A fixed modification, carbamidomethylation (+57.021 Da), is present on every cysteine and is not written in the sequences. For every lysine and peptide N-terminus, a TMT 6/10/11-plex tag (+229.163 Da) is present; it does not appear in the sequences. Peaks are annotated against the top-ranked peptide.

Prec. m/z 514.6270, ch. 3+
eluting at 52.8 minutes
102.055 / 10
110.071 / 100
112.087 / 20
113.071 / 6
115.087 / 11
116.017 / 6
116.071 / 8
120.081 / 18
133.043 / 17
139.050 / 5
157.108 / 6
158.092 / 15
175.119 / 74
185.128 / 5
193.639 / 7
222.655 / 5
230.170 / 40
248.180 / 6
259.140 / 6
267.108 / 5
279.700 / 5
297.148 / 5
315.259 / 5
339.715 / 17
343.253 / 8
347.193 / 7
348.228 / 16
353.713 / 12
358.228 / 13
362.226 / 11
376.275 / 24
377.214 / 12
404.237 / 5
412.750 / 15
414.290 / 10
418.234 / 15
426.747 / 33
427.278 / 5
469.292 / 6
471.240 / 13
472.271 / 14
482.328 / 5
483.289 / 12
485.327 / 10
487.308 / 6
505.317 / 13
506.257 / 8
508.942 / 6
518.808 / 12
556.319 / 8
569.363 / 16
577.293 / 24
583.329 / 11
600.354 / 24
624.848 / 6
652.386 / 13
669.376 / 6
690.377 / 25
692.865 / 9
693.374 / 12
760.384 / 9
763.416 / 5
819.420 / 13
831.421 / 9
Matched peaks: y1 at 175.12; y3 at 377.21; y4 at 506.26; y5 at 577.29; y6 at 690.38; y7 at 819.42; b1^2 at 193.64; b4^2 at 362.23; b5^2 at 426.75; b6^2 at 483.29; b7^2 at 518.81; b8^2 at 583.33; y1-H2O at 157.11; y1-NH3 at 158.09; y2-NH3 at 259.14; b2-NH3 at 482.33; b3-NH3 at 569.36; b4-NH3^2 at 353.71; b5-NH3^2 at 418.23; b9-H2O^2 at 624.85; int LA at 185.13; int HE at 267.11; imm. E at 102.06; imm. H at 110.07; imm. R-NH3 at 112.09; cleaved tag at 230.17
First choice: RLSHELAETTR (90%)
Chemical formula: C62[13C]4H113N20[15N]O21; Theoretical neutral mass: 1540.8524 Da; Precursor mass error: +4.4 ppm; Bond coverage: 7 of 10; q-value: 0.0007; Protein's organism: Mus musculus; Observed mass: 1540.859 Da
Likely co-fragmented peptide: LAADCAHELRR, charge 3, m/z 514.28; its peaks: b2 at 414.29; b3 at 485.33; b4 at 600.35; b5 at 760.38; b6 at 831.42

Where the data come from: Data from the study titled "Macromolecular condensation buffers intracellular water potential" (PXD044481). The origin of the sample is Mus musculus. Conditions of this sample: material: primary lung fibroblasts; tmt channels: control, hypoosmotic, hyperosmotic, low temperature, high temperature (duplicates) mixed in one run. The proteins underwent trypsin digestion. Which instrument and fragmentation? Q Exactive and HCD.